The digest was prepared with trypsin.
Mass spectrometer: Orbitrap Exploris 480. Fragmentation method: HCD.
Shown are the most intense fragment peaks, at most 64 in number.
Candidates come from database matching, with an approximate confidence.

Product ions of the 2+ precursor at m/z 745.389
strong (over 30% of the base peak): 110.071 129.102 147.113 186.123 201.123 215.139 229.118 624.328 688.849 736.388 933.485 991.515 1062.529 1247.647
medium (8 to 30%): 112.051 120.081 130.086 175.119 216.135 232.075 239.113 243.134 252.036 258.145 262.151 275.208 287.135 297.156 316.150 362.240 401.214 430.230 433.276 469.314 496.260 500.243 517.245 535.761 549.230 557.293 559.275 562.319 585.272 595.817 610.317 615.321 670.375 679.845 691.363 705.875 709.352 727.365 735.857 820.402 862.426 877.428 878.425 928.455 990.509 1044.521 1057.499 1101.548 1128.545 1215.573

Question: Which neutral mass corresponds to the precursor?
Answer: From (m/z − 1.00728) × 2 we get 1488.763 Da.

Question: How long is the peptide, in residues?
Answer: 13 residues.

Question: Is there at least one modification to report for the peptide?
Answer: No modification to report.

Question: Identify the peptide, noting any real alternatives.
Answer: LEGKELEEEASKK, 0.99

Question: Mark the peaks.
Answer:
m/z 129.102: y1-H2O
m/z 130.086: y1-NH3
m/z 147.113: y1
m/z 186.123: internal GK
m/z 215.139: a2
m/z 216.135: internal SK
m/z 243.134: b2
m/z 258.145: internal KE
m/z 275.208: y2
m/z 362.240: y3
m/z 433.276: y4
m/z 557.293: b5
m/z 562.319: y5
m/z 595.817: y10++
m/z 615.321: y11-H2O++
m/z 624.328: y11++
m/z 670.375: b6
m/z 679.845: y12-H2O++
m/z 688.849: y12++
m/z 691.363: y6
m/z 736.388: precursor-H2O++
m/z 820.402: y7
m/z 928.455: b8
m/z 933.485: y8
m/z 1044.521: y9-H2O
m/z 1057.499: b9
m/z 1062.529: y9
m/z 1128.545: b10
m/z 1215.573: b11
m/z 1247.647: y11

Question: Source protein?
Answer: BnaCnng32920D protein (BnaCnng32920D, A0A078J5N2, Brassica napus), residues 327 to 339; the same sequence is also encoded elsewhere (other genes: 1).

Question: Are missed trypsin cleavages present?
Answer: Yes; the enzyme missed 2, after K4 and K12.

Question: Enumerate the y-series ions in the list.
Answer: y1, y2, y3, y4, y5, y6, y7, y8, y9, y10, y11 and y12.

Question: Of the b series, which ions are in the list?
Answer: b2, b5, b6, b8, b9, b10 and b11.